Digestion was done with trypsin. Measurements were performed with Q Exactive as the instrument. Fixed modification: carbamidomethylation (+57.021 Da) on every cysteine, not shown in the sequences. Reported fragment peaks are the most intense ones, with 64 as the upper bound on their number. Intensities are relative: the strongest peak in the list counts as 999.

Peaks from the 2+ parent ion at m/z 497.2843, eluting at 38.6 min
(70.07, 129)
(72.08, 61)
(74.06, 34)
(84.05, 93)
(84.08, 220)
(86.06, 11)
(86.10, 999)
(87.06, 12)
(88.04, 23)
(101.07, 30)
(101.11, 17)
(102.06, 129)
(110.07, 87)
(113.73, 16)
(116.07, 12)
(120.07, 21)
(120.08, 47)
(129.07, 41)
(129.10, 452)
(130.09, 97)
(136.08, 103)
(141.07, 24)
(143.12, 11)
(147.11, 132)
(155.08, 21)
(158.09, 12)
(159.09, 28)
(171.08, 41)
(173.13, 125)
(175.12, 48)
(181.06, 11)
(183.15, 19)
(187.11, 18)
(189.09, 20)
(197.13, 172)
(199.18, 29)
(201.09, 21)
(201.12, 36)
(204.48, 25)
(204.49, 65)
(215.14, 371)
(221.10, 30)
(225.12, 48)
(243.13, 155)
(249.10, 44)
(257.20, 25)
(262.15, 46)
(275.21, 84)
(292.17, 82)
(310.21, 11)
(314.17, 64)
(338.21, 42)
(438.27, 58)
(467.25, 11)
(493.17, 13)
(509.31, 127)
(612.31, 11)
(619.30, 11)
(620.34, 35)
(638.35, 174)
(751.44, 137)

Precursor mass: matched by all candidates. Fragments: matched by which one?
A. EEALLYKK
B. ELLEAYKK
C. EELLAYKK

Answer: B, ELLEAYKK. Number of matched b and y ions: 3 for A, 7 for B and 4 for C.

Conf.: confident
Annotated peaks: y1 147.11; y2 275.21; y3 438.27; y4 509.31; y5 638.35; y6 751.44; b2 243.13; y1-H2O 129.10; y1-NH3 130.09; y2-H2O 257.20; y5-H2O 620.34; b2-H2O 225.12; b3-H2O 338.21; b4-H2O 467.25; a1 102.06; a2 215.14; EA internal 201.09; YK internal 292.17; LEA internal 314.17; E-H2O immonium 84.05; K-NH3 immonium 84.08; L/I immonium 86.10; K immonium 101.11; Y immonium 136.08